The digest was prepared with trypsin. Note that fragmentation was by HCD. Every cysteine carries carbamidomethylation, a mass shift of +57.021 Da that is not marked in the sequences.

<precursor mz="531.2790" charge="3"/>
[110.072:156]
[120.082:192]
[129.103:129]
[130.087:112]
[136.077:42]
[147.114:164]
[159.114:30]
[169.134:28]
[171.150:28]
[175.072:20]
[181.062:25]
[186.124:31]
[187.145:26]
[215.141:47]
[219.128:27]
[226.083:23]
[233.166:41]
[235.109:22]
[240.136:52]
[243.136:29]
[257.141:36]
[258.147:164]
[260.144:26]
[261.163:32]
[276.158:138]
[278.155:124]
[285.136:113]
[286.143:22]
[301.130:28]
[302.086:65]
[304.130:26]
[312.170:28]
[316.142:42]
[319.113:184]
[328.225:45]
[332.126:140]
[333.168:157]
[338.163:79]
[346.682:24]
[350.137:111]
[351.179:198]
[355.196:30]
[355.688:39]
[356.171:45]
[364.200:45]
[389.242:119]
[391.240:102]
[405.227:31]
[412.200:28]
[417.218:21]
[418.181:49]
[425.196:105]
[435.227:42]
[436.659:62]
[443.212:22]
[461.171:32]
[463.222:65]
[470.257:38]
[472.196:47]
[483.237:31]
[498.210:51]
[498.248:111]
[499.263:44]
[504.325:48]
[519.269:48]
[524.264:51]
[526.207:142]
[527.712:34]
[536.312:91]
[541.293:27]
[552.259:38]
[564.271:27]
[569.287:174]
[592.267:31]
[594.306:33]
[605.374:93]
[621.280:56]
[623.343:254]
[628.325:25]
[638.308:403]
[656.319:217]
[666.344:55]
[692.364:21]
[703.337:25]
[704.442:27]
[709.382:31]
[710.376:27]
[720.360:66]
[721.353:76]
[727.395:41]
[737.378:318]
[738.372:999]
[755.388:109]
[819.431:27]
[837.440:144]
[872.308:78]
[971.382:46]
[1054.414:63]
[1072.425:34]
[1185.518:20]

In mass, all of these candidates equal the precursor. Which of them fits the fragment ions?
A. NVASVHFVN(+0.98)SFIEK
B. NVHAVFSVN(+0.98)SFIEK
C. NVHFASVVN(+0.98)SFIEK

Select C (NVHFASVVN(+0.98)SFIEK). In terms of matched b and y ions, the counts are 9 for A, 10 for B and 12 for C.

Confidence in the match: very high
Ions assigned: imm(H) = 110.072 | imm(F) = 120.082 | y1-H2O = 129.103 | y1-NH3 = 130.087 | y1 = 147.114 | a2 = 186.124 | internal-IE-CO = 215.141 | internal-FI-CO = 233.166 | internal-SF = 235.109 | internal-IE = 243.136 | internal-HF-CO = 257.141 | y2-H2O = 258.147 | y4-NH3++ = 260.144 | internal-FI = 261.163 | y2 = 276.158 | internal-HF = 285.136 | internal-N(+0.98)SF-H2O = 332.126 | b3-H2O = 333.168 | internal-N(+0.98)SF = 350.137 | b3 = 351.179 | internal-HFA = 356.171 | y3 = 389.242 | internal-N(+0.98)SFI = 463.222 | a4 = 470.257 | b4 = 498.248 | y4 = 536.312 | a5 = 541.293 | b5-NH3 = 552.259 | b5 = 569.287 | y5 = 623.343 | a6 = 628.325 | b6-H2O = 638.308 | b6 = 656.319 | y6-H2O = 720.360 | a7 = 727.395 | b7-H2O = 737.378 | y6 = 738.372 | b7 = 755.388 | y7-H2O = 819.431 | y7 = 837.440